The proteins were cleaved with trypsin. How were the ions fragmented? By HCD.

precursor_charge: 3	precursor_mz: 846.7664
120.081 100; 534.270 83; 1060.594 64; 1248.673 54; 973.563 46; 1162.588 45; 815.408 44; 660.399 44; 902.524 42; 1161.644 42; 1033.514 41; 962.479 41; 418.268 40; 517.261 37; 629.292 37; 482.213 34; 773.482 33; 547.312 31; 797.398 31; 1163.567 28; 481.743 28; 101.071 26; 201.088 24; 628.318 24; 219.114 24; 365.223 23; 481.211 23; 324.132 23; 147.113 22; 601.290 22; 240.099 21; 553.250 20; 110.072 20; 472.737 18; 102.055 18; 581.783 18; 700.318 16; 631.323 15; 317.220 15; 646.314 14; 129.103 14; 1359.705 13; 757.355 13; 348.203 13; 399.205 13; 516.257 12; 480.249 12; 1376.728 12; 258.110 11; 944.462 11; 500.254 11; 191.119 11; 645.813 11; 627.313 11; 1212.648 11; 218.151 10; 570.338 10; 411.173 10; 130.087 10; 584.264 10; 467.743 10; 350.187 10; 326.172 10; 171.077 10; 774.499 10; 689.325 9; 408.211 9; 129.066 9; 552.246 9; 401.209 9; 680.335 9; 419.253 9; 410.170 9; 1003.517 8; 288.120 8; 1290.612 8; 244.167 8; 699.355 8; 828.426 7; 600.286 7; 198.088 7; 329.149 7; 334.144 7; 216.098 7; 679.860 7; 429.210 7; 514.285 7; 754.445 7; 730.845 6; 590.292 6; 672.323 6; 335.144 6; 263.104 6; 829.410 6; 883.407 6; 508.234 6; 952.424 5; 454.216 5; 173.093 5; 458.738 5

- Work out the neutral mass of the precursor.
  It is 2537.277 Da, since (m/z − 1.00728) × 3 gives that value.

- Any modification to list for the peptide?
  None to report.

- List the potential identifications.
  PIHADPPSFAEQSTSAEILETGIK
Probability: 0.99

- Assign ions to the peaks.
  immonium Q = 101.071; immonium E = 102.055; immonium H = 110.072; immonium F = 120.081; y1-H2O = 129.103; y1-NH3 = 130.087; y1 = 147.113; int AE-CO = 173.093; int FA-CO = 191.119; int QS-H2O = 198.088; int AE = 201.088; int QS = 216.098; int FA = 219.114; int EQ-H2O = 240.099; int EQ = 258.110; int SAE = 288.120; y3 = 317.220; int HAD = 324.132; int AEQ = 329.149; b3 = 348.203; b8-H2O^2+ = 399.205; b8^2+ = 408.211; y4 = 418.268; b9-H2O^2+ = 472.737; b9^2+ = 481.743; int PPSFA = 500.254; b5-H2O = 516.257; b10^2+ = 517.261; b5 = 534.270; y5 = 547.312; b11^2+ = 581.783; int PPSFAE = 629.292; b6 = 631.323; b12^2+ = 645.813; b12^2+ isotope = 646.314; y6 = 660.399; y13-H2O^2+ = 679.860; b13^2+ = 689.325; b14-H2O^2+ = 730.845; y7 = 773.482; b8-H2O = 797.398; b8 = 815.408; b17^2+ = 883.407; y8 = 902.524; b9-H2O = 944.462; b9 = 962.479; y9 = 973.563; b10 = 1033.514; y10 = 1060.594; y11 = 1161.644; y12 = 1248.673; b12 = 1290.612; y13-NH3 = 1359.705; y13 = 1376.728

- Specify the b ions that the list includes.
  b3, b5, b6, b8, b9, b10, b11, b12, b13 and b17.

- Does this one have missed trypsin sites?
  None present.

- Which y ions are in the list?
  y1, y3, y4, y5, y6, y7, y8, y9, y10, y11, y12 and y13.